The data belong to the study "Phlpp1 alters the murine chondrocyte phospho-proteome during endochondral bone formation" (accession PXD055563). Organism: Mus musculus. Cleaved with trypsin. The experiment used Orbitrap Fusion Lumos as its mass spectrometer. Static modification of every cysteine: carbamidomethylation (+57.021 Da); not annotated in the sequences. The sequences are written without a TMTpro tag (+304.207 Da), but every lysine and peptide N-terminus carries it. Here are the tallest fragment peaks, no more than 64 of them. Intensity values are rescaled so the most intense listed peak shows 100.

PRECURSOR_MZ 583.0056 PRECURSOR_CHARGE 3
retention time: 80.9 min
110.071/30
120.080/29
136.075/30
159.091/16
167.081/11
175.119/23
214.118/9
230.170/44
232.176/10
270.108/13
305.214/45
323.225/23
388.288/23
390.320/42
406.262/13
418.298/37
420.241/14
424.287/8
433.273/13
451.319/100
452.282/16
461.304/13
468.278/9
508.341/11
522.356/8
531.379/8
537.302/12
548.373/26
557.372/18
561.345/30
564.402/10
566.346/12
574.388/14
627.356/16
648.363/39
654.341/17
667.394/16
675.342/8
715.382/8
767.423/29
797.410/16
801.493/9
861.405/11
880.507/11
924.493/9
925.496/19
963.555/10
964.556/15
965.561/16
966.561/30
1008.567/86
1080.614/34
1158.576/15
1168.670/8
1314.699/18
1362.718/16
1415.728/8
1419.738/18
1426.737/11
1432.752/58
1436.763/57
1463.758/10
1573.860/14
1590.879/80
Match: IRPFFDSEK (prob. 95%)
Mods: only the fixed ones | Chemical formula: C69[13C]14H129N15[15N]4O21 | Intensity explained: 20% | Organism: Mus musculus
Fragment matches:
451.319	y1
667.394	y3
418.298	b1
1080.614	b6
557.372	b2-NH3
801.493	b4-NH3
120.080	imm. F
305.214	whole tag